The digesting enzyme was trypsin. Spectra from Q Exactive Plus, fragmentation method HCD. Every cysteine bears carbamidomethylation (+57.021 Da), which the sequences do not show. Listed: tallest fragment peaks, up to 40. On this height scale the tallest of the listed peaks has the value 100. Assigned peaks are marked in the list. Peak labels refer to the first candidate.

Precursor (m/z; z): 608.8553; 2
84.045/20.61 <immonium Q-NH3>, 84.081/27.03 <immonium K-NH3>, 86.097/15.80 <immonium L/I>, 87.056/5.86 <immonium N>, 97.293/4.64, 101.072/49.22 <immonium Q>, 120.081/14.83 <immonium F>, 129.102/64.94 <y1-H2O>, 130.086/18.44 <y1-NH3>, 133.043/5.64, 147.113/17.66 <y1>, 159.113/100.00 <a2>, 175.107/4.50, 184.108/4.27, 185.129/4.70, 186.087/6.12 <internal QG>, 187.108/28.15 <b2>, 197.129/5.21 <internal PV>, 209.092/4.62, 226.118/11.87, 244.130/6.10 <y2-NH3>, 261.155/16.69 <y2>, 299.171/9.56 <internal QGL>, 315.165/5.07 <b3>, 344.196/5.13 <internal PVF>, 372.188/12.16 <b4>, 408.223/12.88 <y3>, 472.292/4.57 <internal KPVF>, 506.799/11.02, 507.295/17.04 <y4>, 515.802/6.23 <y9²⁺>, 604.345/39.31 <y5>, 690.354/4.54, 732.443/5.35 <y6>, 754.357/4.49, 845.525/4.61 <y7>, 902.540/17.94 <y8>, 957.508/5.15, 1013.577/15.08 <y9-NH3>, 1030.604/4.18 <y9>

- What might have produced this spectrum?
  {"SVQGLKPVFNK": "confident, 99%"}